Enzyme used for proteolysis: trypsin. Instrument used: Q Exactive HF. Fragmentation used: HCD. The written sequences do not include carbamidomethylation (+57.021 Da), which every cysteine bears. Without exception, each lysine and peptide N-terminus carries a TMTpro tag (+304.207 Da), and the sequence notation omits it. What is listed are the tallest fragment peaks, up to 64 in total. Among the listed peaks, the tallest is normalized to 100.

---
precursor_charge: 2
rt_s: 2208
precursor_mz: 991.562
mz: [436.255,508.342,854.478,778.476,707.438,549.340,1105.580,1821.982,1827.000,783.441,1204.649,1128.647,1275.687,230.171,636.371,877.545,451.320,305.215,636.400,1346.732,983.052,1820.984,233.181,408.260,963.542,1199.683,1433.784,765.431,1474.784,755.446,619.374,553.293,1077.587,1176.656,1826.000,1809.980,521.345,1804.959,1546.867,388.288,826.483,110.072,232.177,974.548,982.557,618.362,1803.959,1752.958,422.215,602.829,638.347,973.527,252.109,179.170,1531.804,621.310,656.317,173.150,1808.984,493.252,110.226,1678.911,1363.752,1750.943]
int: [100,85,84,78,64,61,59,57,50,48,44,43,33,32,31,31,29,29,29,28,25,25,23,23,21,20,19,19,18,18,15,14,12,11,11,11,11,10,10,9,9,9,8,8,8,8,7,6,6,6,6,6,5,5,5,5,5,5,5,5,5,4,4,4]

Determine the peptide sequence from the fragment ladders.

A precursor at m/z 991.562 with charge 2+ means a neutral mass of 1981.109 Da.

For the y series, read from the C-terminus and start from water plus a proton (19.018):
y1 451.320: +432.302 = K(+304.21)
y2 508.342: +57.022 = G
y3 636.400: +128.058 = Q
y4 707.438: +71.038 = A
y5 778.476: +71.038 = A
y6 877.545: +99.069 = V
y8 1128.647: +251.102 = a gap that could be H + N
y9 1199.683: +71.036 = A
y11 1433.784: +234.101 = a gap that could be A + Y, or F + S, or H + P
y12 1546.867: +113.083 = L/I
Remaining mass between the last y ion and MH+: 435.25 = M with the terminal +304.21

b-ion ladder, read starting at the N-terminus, from a single proton (1.007):
b1 436.255: +435.248 = M with the terminal +304.21
b2 549.340: +113.085 = L/I
b3 636.371: +87.031 = S
b4 783.441: +147.070 = F
b5 854.478: +71.037 = A
b7 1105.580: +251.102 = a gap that could be H + N
b8 1204.649: +99.069 = V
b9 1275.687: +71.038 = A
b10 1346.732: +71.045 = A
b11 1474.784: +128.052 = Q
b12 1531.804: +57.020 = G
Remaining mass between the last b ion and MH+ - H2O: 432.30 = K(+304.21)

What the steps support is MLSFA{251.102}VAAQGK; they leave the rest open. L is written for L/I.

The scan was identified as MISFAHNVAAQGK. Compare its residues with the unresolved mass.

251.102: HN, 251.102 by calculation
The peptide's calculated mass is 1981.106 Da.

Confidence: 99%
Peak assignments: 110.072 [immonium H]; 252.109 [int(HN)]; 305.215 [intact tag]; 408.260 [a1]; 422.215 [int(AHNV)]; 436.255 [b1]; 451.320 [y1]; 508.342 [y2]; 521.345 [a2]; 549.340 [b2]; 553.293 [b7++]; 602.829 [b8++]; 618.362 [b3-H2O]; 619.374 [y3-NH3]; 636.371 [b3]; 636.400 [y3]; 638.347 [b9++]; 707.438 [y4]; 755.446 [a4]; 765.431 [b4-H2O]; 778.476 [y5]; 783.441 [b4]; 826.483 [a5]; 854.478 [b5]; 877.545 [y6]; 973.527 [b6-H2O]; 982.557 [precursor-H2O++]; 983.052 [precursor-NH3++]; 1077.587 [a7]; 1105.580 [b7]; 1128.647 [y8]; 1176.656 [a8]; 1199.683 [y9]; 1204.649 [b8]; 1275.687 [b9]; 1346.732 [b10]; 1433.784 [y11]; 1474.784 [b11]; 1531.804 [b12]; 1546.867 [y12]